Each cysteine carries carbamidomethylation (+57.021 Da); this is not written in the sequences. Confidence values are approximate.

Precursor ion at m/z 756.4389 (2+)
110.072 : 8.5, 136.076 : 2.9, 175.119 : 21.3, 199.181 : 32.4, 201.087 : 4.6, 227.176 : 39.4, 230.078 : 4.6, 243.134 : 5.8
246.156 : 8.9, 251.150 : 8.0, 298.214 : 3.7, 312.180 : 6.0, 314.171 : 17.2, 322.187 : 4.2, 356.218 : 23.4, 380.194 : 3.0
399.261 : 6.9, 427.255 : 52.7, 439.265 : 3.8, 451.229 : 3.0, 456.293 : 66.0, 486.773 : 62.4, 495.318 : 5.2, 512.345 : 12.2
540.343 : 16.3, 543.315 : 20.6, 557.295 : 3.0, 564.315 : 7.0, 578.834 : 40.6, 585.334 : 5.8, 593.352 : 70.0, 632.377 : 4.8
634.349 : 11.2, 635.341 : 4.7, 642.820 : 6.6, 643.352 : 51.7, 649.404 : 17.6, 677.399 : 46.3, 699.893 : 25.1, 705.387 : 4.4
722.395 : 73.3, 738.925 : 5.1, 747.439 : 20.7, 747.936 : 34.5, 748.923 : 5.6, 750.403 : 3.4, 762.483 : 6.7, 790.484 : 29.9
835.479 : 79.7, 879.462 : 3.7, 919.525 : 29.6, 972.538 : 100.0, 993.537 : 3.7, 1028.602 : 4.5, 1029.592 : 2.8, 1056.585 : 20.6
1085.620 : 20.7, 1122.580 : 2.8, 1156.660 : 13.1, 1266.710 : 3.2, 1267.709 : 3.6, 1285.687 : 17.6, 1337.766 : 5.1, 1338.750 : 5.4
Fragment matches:
- 110.072: imm. H
- 175.119: y1
- 199.181: a2
- 201.087: int EA
- 227.176: b2
- 243.134: int LE
- 246.156: y2
- 251.150: int LH
- 314.171: int LEA
- 322.187: int ALH
- 356.218: b3
- 380.194: int HLE
- 399.261: a4
- 427.255: b4
- 439.265: y4-NH3
- 451.229: int EALH
- 456.293: y4
- 486.773: y8++
- 512.345: a5
- 540.343: b5
- 543.315: y9++
- 578.834: y10++
- 593.352: y5
- 634.349: y11-H2O++
- 643.352: y11++
- 649.404: a6
- 677.399: b6
- 699.893: y12++
- 722.395: y6
- 747.439: p-H2O++
- 747.936: p-H2O++ isotope
- 762.483: a7
- 790.484: b7
- 835.479: y7
- 919.525: b8
- 972.538: y8
- 1056.585: b9
- 1085.620: y9
- 1156.660: y10
- 1266.710: b11
- 1267.709: b11 isotope
- 1337.766: b12
Top candidate: LLEALHLEHPIAR [0.99]
Theoretical neutral mass: 1510.8620 Da; Explained intensity: 91%

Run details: Experimental condition: run type: standard. The method of fragmentation was HCD. The sample consists of synthetic peptides.